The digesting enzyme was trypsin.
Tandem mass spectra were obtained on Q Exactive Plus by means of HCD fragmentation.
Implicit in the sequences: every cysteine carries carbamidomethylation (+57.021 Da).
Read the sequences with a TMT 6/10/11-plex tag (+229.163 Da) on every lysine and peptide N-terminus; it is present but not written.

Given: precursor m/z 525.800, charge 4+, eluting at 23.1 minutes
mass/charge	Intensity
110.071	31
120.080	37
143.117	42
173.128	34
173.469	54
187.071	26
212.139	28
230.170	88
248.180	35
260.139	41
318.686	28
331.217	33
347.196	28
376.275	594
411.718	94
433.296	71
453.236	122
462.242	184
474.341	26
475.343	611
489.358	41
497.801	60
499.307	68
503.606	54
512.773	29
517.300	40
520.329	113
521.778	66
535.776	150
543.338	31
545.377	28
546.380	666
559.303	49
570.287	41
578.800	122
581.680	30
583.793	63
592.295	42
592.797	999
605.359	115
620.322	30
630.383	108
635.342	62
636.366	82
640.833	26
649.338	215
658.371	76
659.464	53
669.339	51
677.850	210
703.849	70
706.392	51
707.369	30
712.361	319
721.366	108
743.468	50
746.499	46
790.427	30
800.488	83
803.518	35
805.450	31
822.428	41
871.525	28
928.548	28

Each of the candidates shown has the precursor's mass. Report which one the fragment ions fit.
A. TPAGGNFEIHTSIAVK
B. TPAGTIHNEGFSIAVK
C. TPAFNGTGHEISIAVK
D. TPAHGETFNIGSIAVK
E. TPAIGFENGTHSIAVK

Best fit: D
Totals of matched b and y ions: 9 for A, 9 for B, 9 for C, 19 for D and 9 for E.

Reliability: very strong, 99%
Peaks accounted for:
b9^2+ 592.797
y3 546.380
y2 475.343
y1 376.275
b12-H2O^2+ 712.361
b10^2+ 649.338
b11^2+ 677.850
b7^2+ 462.242
b8^2+ 535.776
b7-H2O^2+ 453.236
b12^2+ 721.366
b6^2+ 411.718
intact tag 230.170
b4 636.366
b3 499.307
b9-H2O^2+ 583.793
y4 659.464
b11-NH3^2+ 669.339
y5 746.499
b6 822.428
imm(F) 120.080
y6 803.518
b1 331.217
imm(H) 110.071
b4^2+ 318.686
b5^2+ 347.196
int GE 187.071